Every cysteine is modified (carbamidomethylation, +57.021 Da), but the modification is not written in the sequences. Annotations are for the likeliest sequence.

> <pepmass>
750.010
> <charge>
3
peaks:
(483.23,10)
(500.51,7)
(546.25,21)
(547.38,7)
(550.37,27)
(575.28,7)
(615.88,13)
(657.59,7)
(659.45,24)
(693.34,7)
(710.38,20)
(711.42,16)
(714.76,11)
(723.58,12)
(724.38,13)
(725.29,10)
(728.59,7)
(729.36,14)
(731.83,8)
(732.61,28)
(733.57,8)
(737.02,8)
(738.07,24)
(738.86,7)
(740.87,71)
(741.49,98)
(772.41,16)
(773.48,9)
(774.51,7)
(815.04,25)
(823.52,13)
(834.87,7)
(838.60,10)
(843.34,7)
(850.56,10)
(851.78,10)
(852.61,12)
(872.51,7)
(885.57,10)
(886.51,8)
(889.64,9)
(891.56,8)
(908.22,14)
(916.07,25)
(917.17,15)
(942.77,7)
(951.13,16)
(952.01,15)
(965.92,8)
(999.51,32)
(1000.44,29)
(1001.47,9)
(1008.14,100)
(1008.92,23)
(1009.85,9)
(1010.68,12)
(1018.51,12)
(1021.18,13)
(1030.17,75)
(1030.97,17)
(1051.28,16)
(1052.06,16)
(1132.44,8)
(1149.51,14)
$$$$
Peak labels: {"546.25": "y5", "659.45": "y6 +L", "1018.51": "y9 +DED", "1149.51": "y10 +M", "575.28": "y10++", "872.51": "b7", "550.37": "b9++ +QV", "738.07": "b12++ +MDE", "916.07": "b15++ +DLQ", "1008.14": "b17++ +AL", "615.88": "b10++ or y11-H2O++", "547.38": "y5 isotope"}
Proposed peptide: HTEEEVM[Oxidation]QVMDEDLQALSK (confidence 98%)
Modifications: oxidation on M7 | Formula: C92H150N24O37S2 | Intensity explained: 25% | Bond coverage: 8 of 18 | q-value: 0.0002 | Taxon: Magallana gigas | Residues whose order the peaks leave open: H1-M7, Q8-V9, D11-E12, A16-L17, S18-K19

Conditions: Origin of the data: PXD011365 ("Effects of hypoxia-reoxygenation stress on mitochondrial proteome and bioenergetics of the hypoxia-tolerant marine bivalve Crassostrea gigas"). Derived from Magallana gigas. Digestion protease: trypsin. Fragment masses are of low resolution, good to about 0.5 m/z.